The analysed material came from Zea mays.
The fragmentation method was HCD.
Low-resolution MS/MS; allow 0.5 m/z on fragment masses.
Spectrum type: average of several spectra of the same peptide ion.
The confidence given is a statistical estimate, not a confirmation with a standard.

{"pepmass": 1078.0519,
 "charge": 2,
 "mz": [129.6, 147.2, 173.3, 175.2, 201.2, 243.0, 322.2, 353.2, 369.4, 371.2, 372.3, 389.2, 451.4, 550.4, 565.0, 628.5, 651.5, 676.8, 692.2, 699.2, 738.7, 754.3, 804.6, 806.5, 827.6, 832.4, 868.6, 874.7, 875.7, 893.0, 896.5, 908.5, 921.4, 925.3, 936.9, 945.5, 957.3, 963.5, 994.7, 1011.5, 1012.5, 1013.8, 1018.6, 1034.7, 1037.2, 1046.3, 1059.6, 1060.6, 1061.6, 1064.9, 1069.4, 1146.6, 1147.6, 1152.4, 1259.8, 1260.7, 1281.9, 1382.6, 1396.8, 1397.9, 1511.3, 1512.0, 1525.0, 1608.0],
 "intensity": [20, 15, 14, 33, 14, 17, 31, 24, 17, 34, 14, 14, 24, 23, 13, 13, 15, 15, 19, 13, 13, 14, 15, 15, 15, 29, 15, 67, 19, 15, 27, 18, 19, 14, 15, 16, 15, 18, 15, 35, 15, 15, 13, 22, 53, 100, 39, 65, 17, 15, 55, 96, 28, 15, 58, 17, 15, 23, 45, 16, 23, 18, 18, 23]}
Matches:
#1 EIQIM[Oxidation]QHLSGQPNIVEFR 99%
Chemical formula: C94H151N27O29S; Monoisotopic mass: 2154.0892 Da; Intensity explained: 46%; Bonds covered: 13 of 17; From protein: Calcium-dependent protein kinase 2 (CPK2, P49101)
Fragment annotation:
1146.6  y10
874.7  y7
1259.8  y11
1069.4  parent-18^2+
1396.8  y12
1059.6  y9
371.2  b3
175.2  y1
322.2  y2
1147.6  y10 M+1
896.5  b7
353.2  b3-18
451.4  y3
550.4  y4
875.7  y7 M+1
1525.0  y13
1260.7  y11 M+1
1397.9  y12 M+1
1013.8  y17^2+
868.6  a7
827.6  y14-18^2+
893.0  y15^2+
957.3  y16^2+
699.2  y12^2+